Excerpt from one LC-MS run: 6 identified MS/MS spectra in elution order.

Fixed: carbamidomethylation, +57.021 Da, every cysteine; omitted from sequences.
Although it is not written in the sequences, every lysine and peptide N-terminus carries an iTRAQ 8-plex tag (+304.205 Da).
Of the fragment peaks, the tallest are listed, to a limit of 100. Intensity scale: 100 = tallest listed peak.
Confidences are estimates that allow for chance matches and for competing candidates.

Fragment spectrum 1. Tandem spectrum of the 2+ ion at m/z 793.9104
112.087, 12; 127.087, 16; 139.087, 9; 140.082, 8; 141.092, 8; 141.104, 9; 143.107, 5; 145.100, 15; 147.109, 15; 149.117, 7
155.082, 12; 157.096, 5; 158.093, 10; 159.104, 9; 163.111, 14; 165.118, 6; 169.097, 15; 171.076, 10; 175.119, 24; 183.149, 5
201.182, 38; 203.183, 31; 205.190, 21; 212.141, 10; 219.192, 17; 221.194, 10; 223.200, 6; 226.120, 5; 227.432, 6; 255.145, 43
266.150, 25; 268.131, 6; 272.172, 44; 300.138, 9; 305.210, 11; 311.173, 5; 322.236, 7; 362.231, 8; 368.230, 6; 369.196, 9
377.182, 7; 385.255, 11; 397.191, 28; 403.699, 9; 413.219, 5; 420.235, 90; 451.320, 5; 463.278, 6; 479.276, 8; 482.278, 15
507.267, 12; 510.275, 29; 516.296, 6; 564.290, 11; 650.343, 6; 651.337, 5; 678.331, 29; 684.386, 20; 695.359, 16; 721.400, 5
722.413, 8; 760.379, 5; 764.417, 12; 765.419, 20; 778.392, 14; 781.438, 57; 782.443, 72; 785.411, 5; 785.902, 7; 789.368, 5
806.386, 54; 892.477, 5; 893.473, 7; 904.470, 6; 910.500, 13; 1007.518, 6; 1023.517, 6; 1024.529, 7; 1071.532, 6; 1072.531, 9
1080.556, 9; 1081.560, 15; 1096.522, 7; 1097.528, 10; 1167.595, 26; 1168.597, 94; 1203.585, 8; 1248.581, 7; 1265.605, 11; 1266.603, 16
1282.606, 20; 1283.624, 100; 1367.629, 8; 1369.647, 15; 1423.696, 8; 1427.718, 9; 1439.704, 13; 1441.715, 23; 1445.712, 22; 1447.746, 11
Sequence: DSGNQPPAMLPR
Match probability: 0.99
Assignments:
- y1 +R, 175.119
- y2 +P, 272.172
- y3 +L, 385.255
- y4 +M, 516.296
- y6 +PA, 684.386
- y7 +P, 781.438
- y10 +GNQ, 1080.556
- y11 +S, 1167.595
- b1 +D, 420.235
- b2 +S, 507.267
- b3 +G, 564.290
- b4 +N, 678.331
- b5 +Q, 806.386
- b8 +PPA, 1071.532
- y1-NH3, 158.093
- y2-NH3, 255.145
- y3-NH3, 368.230
- y7-NH3, 764.417
- y8-NH3, 892.477
- b5-NH3, 789.368
- a2, 479.276
- a4, 650.343
- a5, 778.392
- parent-NH3++, 785.411
- internal PPA, 266.150
- internal PAM, 300.138
- internal PPAM, 397.191
- internal PAML, 413.219
- internal PPAML, 510.275
- immonium R-NH3, 112.087
- cleaved tag, 305.210

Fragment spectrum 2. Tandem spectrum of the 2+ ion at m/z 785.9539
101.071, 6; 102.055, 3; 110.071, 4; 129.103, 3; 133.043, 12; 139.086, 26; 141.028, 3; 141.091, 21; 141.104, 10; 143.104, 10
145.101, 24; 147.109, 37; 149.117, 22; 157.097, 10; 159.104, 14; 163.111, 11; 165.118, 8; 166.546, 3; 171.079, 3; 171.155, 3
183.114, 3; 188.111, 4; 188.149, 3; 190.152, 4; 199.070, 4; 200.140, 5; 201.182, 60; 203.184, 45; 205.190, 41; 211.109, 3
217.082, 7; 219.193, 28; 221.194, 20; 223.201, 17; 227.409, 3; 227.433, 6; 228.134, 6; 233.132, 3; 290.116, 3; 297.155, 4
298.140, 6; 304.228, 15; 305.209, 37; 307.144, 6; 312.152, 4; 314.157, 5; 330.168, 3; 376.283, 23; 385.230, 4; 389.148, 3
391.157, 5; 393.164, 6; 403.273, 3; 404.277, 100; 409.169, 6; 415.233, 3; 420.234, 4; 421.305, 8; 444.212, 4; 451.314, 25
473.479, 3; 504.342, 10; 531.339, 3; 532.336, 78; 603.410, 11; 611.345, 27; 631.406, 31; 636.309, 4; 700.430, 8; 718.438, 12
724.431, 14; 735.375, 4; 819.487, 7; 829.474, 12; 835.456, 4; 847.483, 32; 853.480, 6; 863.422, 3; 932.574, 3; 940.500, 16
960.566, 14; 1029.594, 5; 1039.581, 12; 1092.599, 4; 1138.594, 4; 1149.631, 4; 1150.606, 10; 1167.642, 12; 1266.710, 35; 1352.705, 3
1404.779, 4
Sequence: VQVSELCK
Match probability: 0.99
Assignments:
- y1 +K, 451.314
- y2 +C, 611.345
- y3 +L, 724.431
- y4 +E, 853.480
- y5 +S, 940.500
- y6 +V, 1039.581
- y7 +Q, 1167.642
- b1 +V, 404.277
- b2 +Q, 532.336
- b3 +V, 631.406
- b4 +S, 718.438
- b5 +E, 847.483
- b6 +L, 960.566
- y4-H2O, 835.456
- y7-H2O, 1149.631
- y7-NH3, 1150.606
- b4-H2O, 700.430
- b5-H2O, 829.474
- a1, 376.283
- a2, 504.342
- a3, 603.410
- a5, 819.487
- a6, 932.574
- immonium Q, 101.071
- immonium E, 102.055
- immonium C(cam), 133.043
- cleaved tag, 305.209

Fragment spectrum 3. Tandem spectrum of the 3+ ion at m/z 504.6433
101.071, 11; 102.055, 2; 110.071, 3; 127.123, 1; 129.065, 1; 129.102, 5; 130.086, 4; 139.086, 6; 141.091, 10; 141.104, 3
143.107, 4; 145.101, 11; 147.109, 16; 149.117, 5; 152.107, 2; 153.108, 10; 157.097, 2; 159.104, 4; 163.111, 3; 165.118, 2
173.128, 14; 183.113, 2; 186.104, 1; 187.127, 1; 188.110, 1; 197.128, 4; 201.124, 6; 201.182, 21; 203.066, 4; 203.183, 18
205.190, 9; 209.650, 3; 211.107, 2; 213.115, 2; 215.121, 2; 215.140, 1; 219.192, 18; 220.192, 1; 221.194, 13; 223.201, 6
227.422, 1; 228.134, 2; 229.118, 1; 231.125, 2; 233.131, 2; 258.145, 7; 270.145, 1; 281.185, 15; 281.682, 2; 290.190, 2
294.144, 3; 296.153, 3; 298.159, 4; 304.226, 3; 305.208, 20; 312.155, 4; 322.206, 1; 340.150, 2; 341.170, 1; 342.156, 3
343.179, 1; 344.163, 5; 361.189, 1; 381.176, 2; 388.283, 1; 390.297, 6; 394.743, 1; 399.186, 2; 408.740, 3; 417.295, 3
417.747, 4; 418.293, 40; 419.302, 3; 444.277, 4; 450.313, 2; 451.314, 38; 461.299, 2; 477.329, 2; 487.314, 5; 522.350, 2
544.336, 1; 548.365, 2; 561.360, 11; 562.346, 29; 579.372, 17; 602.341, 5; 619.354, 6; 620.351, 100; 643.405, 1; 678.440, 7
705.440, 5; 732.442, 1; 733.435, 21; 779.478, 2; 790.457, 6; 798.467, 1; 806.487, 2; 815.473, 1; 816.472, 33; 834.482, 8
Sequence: ISDLTVQK
Match probability: 0.99
Assignments:
- y1 +K, 451.314
- y2 +Q, 579.372
- y2++, 290.190
- y3 +V, 678.440
- b1 +I, 418.293
- b3 +SD, 620.351
- b4 +L, 733.435
- b5 +T, 834.482
- y2-H2O, 561.360
- y2-NH3, 562.346
- b2-H2O, 487.314
- b3-H2O, 602.341
- b5-H2O, 816.472
- a1, 390.297
- a2, 477.329
- a4, 705.440
- a5, 806.487
- internal TV-CO, 173.128
- internal TV-H2O, 183.113
- internal TV, 201.124
- internal SD, 203.066
- internal VQ, 228.134
- internal DL, 229.118
- immonium Q, 101.071
- cleaved tag, 305.208

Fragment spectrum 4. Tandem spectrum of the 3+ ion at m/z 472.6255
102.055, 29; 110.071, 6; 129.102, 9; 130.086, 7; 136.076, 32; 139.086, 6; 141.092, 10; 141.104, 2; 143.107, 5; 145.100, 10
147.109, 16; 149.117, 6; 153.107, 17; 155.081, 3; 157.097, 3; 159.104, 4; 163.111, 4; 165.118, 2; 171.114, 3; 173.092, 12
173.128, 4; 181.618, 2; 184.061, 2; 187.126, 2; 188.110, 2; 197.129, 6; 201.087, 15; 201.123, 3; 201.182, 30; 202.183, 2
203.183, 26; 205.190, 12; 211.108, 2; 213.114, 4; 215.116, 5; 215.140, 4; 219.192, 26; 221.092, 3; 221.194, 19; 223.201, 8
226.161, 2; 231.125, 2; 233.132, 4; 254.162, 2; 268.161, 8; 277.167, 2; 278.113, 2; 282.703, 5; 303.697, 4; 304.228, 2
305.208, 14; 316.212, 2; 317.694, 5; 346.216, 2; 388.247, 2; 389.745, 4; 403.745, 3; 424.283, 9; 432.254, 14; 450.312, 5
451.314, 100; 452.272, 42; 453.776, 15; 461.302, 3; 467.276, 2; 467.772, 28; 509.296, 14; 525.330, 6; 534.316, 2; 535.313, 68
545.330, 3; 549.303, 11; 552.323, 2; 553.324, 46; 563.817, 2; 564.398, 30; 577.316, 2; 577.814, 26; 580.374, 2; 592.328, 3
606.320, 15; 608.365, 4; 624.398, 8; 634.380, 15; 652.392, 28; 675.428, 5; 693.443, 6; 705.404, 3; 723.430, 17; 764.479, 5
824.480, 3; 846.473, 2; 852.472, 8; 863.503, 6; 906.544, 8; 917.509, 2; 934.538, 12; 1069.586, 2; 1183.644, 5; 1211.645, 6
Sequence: FTVAELK
Match probability: 0.99
Assignments:
- y1 +K, 451.314
- y1++, 226.161
- y2 +L, 564.398
- y2++, 282.703
- y3 +E, 693.443
- y4 +A, 764.479
- b2 +FT, 553.324
- b3 +V, 652.392
- b4 +A, 723.430
- b5 +E, 852.472
- y3-H2O, 675.428
- b2-H2O, 535.313
- b3-H2O, 634.380
- a1, 424.283
- a2, 525.330
- a3, 624.398
- a5, 824.480
- immonium E, 102.055
- cleaved tag, 305.208

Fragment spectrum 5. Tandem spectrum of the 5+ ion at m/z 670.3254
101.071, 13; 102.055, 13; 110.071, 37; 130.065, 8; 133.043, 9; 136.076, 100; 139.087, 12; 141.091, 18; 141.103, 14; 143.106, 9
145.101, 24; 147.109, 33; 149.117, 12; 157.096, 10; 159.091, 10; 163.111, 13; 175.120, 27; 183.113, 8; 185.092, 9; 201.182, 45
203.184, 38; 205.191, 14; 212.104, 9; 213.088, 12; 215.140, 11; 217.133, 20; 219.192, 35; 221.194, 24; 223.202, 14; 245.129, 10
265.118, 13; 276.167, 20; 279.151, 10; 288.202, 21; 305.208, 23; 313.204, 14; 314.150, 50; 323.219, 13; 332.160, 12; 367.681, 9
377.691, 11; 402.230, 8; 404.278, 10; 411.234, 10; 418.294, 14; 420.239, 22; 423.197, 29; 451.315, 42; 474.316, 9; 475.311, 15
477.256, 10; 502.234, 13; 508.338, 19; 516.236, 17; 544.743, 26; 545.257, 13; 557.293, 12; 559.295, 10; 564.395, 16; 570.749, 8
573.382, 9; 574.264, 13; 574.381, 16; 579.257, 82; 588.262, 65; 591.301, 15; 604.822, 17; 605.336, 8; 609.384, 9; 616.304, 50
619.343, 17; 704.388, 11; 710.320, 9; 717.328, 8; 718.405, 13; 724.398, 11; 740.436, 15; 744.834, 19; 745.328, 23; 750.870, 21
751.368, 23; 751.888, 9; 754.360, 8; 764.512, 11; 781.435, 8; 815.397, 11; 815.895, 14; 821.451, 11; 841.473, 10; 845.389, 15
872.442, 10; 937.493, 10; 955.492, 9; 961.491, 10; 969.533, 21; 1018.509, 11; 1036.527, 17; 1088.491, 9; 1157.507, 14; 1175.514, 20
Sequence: DHCQWGSPFSVIEYECKPNETR
Match probability: 0.99
Assignments:
- y1 +R, 175.120
- y2 +T, 276.167
- y5 +PNE, 616.304
- y7++ +CK, 604.822
- y9++ +YE, 750.870
- y10++ +E, 815.397
- b1 +D, 420.239
- b2 +H, 557.293
- b2++, 279.151
- b3 +C, 717.328
- b4 +Q, 845.389
- b4++, 423.197
- b5++ +W, 516.236
- b6 +G, 1088.491
- b6++, 544.743
- b7 +S, 1175.514
- b7++, 588.262
- b9++ +PF, 710.320
- y4-NH3, 502.234
- b7-H2O, 1157.507
- b7-H2O++, 579.257
- b10-H2O++, 744.834
- b10-NH3++, 745.328
- internal SPF-H2O, 314.150
- internal SPF, 332.160
- immonium Q, 101.071
- immonium E, 102.055
- immonium H, 110.071
- immonium C(cam), 133.043
- immonium Y, 136.076
- immonium W, 159.091
- y9++ iso1, 751.368
- y10++ iso1, 815.895

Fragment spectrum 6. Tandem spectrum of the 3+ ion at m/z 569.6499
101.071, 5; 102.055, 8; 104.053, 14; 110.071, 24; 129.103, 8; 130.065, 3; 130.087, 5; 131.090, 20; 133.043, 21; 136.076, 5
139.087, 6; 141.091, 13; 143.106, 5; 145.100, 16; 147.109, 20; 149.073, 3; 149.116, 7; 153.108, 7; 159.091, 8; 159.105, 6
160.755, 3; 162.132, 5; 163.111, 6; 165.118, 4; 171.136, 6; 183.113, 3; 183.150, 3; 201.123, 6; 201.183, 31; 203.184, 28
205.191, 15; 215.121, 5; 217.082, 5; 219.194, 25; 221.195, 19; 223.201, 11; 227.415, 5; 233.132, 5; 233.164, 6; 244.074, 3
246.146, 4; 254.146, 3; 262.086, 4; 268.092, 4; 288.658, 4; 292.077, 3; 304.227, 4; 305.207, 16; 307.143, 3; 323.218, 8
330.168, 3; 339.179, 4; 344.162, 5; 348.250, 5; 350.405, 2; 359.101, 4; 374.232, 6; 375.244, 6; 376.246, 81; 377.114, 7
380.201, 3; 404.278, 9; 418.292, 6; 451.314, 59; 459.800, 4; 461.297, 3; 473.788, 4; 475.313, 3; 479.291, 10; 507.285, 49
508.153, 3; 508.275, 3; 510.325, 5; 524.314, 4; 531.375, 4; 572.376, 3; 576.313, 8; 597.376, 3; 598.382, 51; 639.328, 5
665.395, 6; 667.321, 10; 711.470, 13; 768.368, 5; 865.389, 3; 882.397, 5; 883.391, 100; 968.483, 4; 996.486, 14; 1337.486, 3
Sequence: AMCTDILFK
Match probability: 0.99
Assignments:
- y1 +K, 451.314
- y2 +F, 598.382
- y3 +L, 711.470
- b1 +A, 376.246
- b2 +M, 507.285
- b3 +C, 667.321
- b4 +T, 768.368
- b5 +D, 883.391
- b6 +I, 996.486
- y5-H2O++, 461.297
- b5-H2O, 865.389
- a1, 348.250
- a2, 479.291
- a3, 639.328
- a6, 968.483
- internal TD, 217.082
- internal CT-H2O, 244.074
- internal CT, 262.086
- internal MC, 292.077
- internal MCTD, 508.153
- immonium M, 104.053
- immonium C(cam), 133.043

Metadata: Source species: Capra hircus. Experimental condition: strain: Anhui white goat; material: ovary; itraq mix: prepubertal and pubertal ovaries. Enzymatic digestion was performed using trypsin. Mass spectrometer: Q Exactive HF.